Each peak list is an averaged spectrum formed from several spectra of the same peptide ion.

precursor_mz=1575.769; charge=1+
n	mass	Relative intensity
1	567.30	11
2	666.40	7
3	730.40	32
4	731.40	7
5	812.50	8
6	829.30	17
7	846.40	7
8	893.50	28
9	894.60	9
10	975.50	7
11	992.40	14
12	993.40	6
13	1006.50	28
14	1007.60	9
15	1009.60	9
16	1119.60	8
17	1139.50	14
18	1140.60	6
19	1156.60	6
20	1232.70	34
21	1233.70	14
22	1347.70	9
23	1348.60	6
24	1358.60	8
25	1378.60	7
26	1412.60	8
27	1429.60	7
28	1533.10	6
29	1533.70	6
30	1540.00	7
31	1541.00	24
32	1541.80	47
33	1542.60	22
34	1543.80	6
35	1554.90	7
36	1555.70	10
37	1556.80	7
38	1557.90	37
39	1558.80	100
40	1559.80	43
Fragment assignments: 567.30 is y5, 730.40 is y6, 893.50 is y7, 1006.50 is y8, 1119.60 is y9, 1232.70 is y10, 1347.70 is y11, 1009.60 is b8, 1156.60 is b9, 1358.60 is b11, 1557.90 is prec-H2O, 1558.80 is prec-NH3, 731.40 is y6 M+1, 894.60 is y7 M+1, 1007.60 is y8 M+1, 1233.70 is y10 M+1, 1348.60 is y11 M+1
Match: NNDLILYYFSDAK
Conf.: very strong, 99%
Formula: C73H106N16O23
Calculated mass: 1574.7617 Da
Cleavages seen: 9 of 12
Species: Rattus norvegicus
Stretches of unproven order: S10-D11, A12-K13

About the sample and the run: Sample origin: Rattus norvegicus. The technique used to fragment the peptides was CID. Low-resolution MS/MS; allow 0.5 m/z on fragment masses.